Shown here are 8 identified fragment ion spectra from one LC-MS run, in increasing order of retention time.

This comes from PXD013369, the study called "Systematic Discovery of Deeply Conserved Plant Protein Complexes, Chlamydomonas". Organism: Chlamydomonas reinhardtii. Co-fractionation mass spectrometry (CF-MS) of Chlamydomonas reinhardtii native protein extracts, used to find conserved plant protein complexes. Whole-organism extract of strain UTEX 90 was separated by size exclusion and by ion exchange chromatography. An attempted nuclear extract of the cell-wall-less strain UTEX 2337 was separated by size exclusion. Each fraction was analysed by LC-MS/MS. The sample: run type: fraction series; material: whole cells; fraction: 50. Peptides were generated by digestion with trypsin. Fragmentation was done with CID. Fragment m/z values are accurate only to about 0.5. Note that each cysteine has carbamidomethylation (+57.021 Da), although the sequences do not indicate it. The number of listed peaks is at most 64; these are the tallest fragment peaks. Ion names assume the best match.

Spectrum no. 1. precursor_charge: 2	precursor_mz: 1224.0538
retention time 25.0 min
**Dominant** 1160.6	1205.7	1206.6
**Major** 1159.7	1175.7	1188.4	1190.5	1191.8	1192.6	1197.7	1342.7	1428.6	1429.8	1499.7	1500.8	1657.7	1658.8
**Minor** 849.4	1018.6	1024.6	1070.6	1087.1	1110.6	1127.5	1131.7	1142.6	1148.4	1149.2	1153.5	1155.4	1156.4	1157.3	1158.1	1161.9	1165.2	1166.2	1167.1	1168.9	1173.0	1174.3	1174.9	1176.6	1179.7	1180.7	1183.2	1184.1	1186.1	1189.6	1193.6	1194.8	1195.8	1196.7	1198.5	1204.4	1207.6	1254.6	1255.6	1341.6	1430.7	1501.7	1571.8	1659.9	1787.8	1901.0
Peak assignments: {"849.4": "y11+", "1110.6": "y14+", "1197.7": "y15+", "1254.6": "y16+", "1341.6": "y17+", "1428.6": "y18+", "1499.7": "y19+", "1657.7": "y21+", "1018.6": "b10+", "1198.5": "y15+ isotope", "1500.8": "y19+ isotope"}
Best match: LM(ox)SAQLESAASSGSSSSGGSGSGSAAAK picked at isotope +1 (strong)

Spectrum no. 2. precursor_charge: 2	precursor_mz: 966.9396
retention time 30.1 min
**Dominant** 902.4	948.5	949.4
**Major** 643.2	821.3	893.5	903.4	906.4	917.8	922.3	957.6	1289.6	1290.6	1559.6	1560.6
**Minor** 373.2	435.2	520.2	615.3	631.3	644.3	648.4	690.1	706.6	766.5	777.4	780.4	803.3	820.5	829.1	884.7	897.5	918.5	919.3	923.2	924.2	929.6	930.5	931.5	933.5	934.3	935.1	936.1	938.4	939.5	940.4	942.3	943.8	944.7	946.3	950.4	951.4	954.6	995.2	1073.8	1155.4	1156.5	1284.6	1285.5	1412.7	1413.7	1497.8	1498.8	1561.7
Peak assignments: {"373.2": "y3+", "520.2": "y4+", "648.4": "y5+", "777.4": "y6+", "1289.6": "y10+", "1497.8": "y12+", "435.2": "b3+", "643.2": "b5+", "1155.4": "b9+", "1284.6": "b10+", "1412.7": "b11+", "1559.6": "b12+", "893.5": "b14++", "631.3": "y5-NH3+", "946.3": "y7-NH3+", "615.3": "a5+", "957.6": "parent-H2O++", "644.3": "b5+ isotope", "1285.5": "b10+ isotope", "1290.6": "y10+ isotope", "1413.7": "b11+ isotope", "1560.6": "b12+ isotope"}
Best match: YRDAHPNDWEQFPEK picked at isotope +1 (very strong)

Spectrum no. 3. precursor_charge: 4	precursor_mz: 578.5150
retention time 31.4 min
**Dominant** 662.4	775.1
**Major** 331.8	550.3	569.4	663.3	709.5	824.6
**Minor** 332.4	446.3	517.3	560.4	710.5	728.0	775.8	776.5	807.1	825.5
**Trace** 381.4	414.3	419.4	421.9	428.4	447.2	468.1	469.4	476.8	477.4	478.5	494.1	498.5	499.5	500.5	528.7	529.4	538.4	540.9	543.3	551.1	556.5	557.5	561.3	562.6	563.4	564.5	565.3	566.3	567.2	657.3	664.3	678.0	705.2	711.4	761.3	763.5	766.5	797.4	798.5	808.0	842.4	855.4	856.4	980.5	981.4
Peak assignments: {"565.3": "y4+", "331.8": "y5++", "761.3": "y6+", "728.0": "y12++", "763.5": "y13++", "807.1": "y14++", "538.4": "y14+++", "855.4": "b8+", "428.4": "b8++", "494.1": "b9++", "775.1": "b14++", "824.6": "b15++", "550.3": "b15+++", "662.4": "y5+ or y11++"}
Best match: VHMEVTSAMPHEAQVPECEK picked at isotope +2 (strong)

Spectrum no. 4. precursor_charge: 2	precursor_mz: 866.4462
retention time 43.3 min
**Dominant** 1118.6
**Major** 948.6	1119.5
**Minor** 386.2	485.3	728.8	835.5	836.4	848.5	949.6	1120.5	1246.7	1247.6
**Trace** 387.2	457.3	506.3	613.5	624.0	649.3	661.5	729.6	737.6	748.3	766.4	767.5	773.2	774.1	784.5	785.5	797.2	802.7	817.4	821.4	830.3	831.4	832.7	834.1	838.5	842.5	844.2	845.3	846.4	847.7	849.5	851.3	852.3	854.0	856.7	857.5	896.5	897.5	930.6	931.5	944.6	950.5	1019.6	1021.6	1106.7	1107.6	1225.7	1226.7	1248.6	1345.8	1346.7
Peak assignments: {"506.3": "y4+", "748.3": "y6+", "835.5": "y7+", "1021.6": "y9+", "1118.6": "y10+", "1246.7": "y11+", "624.0": "y11++", "1345.8": "y12+", "737.6": "y13++", "386.2": "b3+", "485.3": "b4+", "613.5": "b5+", "896.5": "b8+", "1225.7": "b11+", "457.3": "a4+", "387.2": "b3+ isotope", "836.4": "y7+ isotope", "897.5": "b8+ isotope", "1119.5": "y10+ isotope", "1226.7": "b11+ isotope", "1247.6": "y11+ isotope", "1346.7": "y12+ isotope"}
Best match: WAQVKPADSLESPFR picked at isotope +1 (very strong)

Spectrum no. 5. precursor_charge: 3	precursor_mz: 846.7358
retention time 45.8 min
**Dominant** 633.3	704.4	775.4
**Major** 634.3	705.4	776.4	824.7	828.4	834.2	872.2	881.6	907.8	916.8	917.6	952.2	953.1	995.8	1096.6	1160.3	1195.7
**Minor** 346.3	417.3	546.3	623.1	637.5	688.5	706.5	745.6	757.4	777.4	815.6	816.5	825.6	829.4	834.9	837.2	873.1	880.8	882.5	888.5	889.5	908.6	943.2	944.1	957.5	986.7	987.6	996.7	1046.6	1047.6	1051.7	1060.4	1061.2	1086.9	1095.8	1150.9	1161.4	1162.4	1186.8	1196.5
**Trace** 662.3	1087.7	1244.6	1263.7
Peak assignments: {"346.3": "y3+", "417.3": "y4+", "546.3": "y5+", "633.3": "y6+", "704.4": "y7+", "775.4": "y8+", "888.5": "y9+", "1046.6": "y11+", "757.4": "b6+", "828.4": "b7+", "957.5": "b8+", "637.5": "b11++", "745.6": "b13++", "824.7": "b15++", "916.8": "b17++", "952.2": "b18++", "995.8": "b19++", "1095.8": "b21++", "1244.6": "y13-H2O+", "815.6": "b15-H2O++", "634.3": "y6+ isotope", "705.4": "y7+ isotope", "776.4": "y8+ isotope", "829.4": "b7+ isotope", "889.5": "y9+ isotope", "1047.6": "y11+ isotope"}
Best match: FLEHVMAEGCVTDGTLAASEAQAK picked at isotope +3 (very strong)

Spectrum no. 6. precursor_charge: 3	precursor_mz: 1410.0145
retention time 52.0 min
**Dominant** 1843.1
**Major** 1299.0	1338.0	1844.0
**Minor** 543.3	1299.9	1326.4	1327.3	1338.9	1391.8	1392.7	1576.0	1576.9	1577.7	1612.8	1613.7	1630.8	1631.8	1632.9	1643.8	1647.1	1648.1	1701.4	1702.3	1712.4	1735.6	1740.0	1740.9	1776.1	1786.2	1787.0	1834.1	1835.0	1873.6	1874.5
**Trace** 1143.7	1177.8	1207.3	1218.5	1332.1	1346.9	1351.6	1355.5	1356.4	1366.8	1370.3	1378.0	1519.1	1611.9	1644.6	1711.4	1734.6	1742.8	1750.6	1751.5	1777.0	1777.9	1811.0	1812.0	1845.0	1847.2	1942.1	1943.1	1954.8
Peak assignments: {"543.3": "y5+", "1177.8": "y11+", "1391.8": "y13+", "1576.0": "y15+", "1299.0": "y24++", "1647.1": "y30++", "1711.4": "y31++", "1873.6": "y34++", "1338.0": "y36+++", "1218.5": "b21++", "1643.8": "b29++", "1701.4": "b30++", "1786.2": "b32++", "1843.1": "b33++", "1834.1": "b33-H2O++", "1576.9": "y15+ isotope"}
Best match: TDHQPVKESSYMN(deam)IPTIAFCDTDSPLTHVDVAIPANNK picked at isotope +1 (strong)

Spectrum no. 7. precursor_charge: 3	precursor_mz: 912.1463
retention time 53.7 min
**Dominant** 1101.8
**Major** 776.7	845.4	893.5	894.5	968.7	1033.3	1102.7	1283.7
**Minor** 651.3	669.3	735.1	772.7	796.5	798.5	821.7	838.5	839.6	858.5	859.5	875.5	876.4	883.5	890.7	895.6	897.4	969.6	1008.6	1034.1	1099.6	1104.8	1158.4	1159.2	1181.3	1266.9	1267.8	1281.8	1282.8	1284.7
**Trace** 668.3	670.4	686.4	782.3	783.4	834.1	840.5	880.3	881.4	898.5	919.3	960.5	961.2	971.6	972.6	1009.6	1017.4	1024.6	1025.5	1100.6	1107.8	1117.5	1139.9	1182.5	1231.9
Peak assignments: {"858.5": "y7+", "776.7": "y13++", "834.1": "y14++", "890.7": "y15++", "919.3": "y16++", "968.7": "y17++", "1033.3": "y18++", "1101.8": "y19++", "1158.4": "y20++", "1231.9": "y21++", "845.4": "y22+++", "669.3": "b6+", "798.5": "b7+", "897.4": "b8+", "1139.9": "b20++", "651.3": "b6-H2O+", "670.4": "b6+ isotope", "898.5": "b8+ isotope"}
Best match: TVAFLHEVGLDYVSCSPFRVPIAR picked at isotope +1 (very strong)

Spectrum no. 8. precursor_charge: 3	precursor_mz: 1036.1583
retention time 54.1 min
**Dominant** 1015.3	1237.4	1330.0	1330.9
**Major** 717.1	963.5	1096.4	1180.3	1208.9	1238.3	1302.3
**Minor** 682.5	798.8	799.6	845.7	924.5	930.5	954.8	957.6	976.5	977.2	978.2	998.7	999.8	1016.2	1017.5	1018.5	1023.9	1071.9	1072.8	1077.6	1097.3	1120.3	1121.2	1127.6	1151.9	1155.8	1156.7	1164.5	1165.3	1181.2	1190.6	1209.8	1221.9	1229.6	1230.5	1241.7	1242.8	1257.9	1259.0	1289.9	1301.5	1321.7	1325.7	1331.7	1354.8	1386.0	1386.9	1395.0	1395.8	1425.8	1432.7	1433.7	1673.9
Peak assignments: {"1432.7": "y12+", "717.1": "y12++", "845.7": "y15++", "1015.3": "y18++", "1071.9": "y19++", "1151.9": "y20++", "1180.3": "y21++", "1208.9": "y22++", "1237.4": "y23++", "1301.5": "y24++", "1330.0": "y25++", "1395.0": "y26++", "963.5": "y27+++", "1673.9": "b17+", "1077.6": "b21++ or b11+", "1433.7": "y12+ isotope"}
Best match: AFVEGEGGGCLPLEGSIPDMHATTDLYLR picked at isotope +1 (strong)